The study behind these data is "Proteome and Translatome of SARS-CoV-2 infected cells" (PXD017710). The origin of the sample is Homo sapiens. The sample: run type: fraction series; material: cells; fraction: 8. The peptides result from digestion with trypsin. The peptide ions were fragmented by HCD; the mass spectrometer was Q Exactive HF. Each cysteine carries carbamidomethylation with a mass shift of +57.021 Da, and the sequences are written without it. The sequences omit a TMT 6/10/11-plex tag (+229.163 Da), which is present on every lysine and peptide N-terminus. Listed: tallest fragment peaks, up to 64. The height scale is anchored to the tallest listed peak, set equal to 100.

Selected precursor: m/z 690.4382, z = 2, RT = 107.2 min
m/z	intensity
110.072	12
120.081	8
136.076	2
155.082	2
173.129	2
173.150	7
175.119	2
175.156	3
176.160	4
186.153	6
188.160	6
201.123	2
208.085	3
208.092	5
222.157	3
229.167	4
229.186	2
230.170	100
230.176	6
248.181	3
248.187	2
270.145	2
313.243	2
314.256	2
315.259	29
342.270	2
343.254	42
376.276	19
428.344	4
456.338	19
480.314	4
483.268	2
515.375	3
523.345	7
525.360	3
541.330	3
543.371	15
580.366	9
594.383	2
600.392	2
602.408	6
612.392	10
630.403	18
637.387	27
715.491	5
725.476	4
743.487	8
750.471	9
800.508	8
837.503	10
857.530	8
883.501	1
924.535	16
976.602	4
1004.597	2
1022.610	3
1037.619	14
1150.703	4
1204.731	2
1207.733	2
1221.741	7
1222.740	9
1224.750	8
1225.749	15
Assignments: 376.276 -> y1 | 523.345 -> y2 | 580.366 -> y3 | 637.387 -> y4 | 750.471 -> y5 | 837.503 -> y6 | 924.535 -> y7 | 1037.619 -> y8 | 343.254 -> b1 | 456.338 -> b2 | 543.371 -> b3 | 630.403 -> b4 | 743.487 -> b5 | 800.508 -> b6 | 857.530 -> b7 | 1004.597 -> b8 | 525.360 -> b3-18 | 612.392 -> b4-18 | 725.476 -> b5-18 | 315.259 -> a1 | 428.344 -> a2 | 515.375 -> a3 | 602.408 -> a4 | 715.491 -> a5 | 976.602 -> a8 | 173.129 -> int(LS-28) | 201.123 -> int(LS) | 120.081 -> imm F | 230.170 -> intact tag
Peptide: LLSSLGGFK [0.99]
Chemical formula: C59[13C]8H112N12[15N]2O16
Theoretical neutral mass: 1378.8590 Da
Error: +2.1 ppm
Matched intensity: 74%
Cleavages seen: 8 of 8
Neutral mass: 1378.862 Da
Stretches of unproven order: none